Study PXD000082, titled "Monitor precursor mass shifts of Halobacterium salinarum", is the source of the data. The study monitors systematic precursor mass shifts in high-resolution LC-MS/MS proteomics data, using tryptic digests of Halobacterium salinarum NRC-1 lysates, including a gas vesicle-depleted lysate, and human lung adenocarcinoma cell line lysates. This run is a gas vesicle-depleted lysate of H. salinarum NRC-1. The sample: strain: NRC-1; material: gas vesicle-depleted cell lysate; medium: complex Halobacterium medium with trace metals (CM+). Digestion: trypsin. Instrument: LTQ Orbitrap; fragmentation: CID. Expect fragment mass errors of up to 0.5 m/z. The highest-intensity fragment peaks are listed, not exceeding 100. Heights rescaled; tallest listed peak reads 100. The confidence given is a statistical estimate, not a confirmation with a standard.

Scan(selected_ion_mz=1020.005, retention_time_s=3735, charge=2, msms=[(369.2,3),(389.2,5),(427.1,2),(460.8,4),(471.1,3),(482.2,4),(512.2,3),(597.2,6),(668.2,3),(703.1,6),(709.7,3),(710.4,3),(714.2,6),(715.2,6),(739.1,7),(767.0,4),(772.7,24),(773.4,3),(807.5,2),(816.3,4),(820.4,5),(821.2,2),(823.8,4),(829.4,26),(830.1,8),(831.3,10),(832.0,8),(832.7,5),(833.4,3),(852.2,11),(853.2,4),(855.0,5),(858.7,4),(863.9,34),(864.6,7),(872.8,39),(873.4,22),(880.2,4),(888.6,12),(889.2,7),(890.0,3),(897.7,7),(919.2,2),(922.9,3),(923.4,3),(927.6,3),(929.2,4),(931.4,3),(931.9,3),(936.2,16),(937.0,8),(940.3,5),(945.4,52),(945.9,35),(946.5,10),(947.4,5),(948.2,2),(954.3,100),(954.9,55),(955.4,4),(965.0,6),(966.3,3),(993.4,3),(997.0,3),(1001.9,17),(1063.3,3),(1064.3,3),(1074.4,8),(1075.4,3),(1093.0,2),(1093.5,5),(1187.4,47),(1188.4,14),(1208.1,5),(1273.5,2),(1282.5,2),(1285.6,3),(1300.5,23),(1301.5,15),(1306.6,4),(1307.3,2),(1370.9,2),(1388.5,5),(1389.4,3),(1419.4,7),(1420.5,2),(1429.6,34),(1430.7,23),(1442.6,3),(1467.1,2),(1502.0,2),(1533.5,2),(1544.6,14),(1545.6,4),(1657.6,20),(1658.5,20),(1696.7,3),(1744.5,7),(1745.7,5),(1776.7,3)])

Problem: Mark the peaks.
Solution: y7 (852.2) | y9 (1093.5) | y12 (1442.6) | b4 (482.2) | b5 (597.2) | b6 (668.2) | b7 (831.3) | b9 (1074.4) | b10 (1187.4) | b11 (1300.5) | b12 (1429.6) | b13 (1544.6) | b13^2+ (772.7) | b14 (1657.6) | b14^2+ (829.4) | b15^2+ (872.8) | b16^2+ (954.3) | b8-17 (929.2) | b11-18 (1282.5) | b15-18^2+ (863.9) | b16-18^2+ (945.4) | y7 isotope (853.2) | b10 isotope (1188.4) | b11 isotope (1301.5) | b12 isotope (1430.7) | b13 isotope (1545.6) | b14 isotope (1658.5)

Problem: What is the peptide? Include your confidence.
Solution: RPDLDAYDQILEDLSYL
Est. probability: 0.99